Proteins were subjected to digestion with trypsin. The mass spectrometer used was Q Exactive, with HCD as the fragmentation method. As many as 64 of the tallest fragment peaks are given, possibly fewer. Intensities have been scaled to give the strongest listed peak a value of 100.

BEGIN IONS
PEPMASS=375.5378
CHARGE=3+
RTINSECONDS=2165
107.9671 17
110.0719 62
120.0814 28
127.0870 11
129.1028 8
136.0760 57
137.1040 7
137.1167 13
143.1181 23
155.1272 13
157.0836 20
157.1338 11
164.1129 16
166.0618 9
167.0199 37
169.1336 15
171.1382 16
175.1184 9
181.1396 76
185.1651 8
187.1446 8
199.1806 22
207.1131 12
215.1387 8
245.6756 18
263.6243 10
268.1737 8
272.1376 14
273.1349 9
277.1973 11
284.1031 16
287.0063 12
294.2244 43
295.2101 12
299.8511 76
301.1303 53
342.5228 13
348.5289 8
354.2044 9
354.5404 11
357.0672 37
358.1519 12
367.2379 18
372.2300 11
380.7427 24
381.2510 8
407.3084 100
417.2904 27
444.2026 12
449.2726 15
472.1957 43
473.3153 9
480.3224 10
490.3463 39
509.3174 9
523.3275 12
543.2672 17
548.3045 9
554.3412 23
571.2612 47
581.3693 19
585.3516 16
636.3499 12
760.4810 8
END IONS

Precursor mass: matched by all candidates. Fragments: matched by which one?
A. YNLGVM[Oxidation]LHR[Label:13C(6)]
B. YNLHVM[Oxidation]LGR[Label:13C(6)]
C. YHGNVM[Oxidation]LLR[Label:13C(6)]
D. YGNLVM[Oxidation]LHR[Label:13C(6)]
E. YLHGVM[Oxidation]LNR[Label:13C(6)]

It's C: YHGNVM[Oxidation]LLR[Label:13C(6)]. How many b and y ions match? 1 for A, 1 for B, 8 for C, 1 for D and 1 for E.

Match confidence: high, 99%
Fragment annotation: y1 (181.14), y2 (294.22), y3 (407.31), y4 (554.34), b2 (301.13), b3 (358.15), b4 (472.20), b5 (571.26), y1-NH3 (164.11), y2-NH3 (277.20), y4-CH4SO (490.35), y7-CH4SO (760.48), a2 (273.13), a4 (444.20), a5 (543.27), precursor-CH4SO 3+ (354.20), Imm-H (110.07), Imm-Y (136.08), precursor-CH4SO 3+ 13C (354.54)